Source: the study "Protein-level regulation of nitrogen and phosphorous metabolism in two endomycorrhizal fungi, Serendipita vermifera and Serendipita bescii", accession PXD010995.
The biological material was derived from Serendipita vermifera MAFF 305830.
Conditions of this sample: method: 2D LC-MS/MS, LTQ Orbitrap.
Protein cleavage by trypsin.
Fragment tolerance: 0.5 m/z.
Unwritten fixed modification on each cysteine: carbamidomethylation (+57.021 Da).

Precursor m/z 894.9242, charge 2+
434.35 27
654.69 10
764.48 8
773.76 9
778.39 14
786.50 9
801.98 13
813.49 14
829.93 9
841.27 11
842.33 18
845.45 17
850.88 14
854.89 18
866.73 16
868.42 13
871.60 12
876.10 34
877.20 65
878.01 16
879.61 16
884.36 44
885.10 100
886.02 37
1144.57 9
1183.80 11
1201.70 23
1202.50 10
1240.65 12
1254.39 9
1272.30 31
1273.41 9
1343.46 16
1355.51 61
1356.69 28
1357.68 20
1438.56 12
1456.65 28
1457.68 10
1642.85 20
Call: no peptide assigned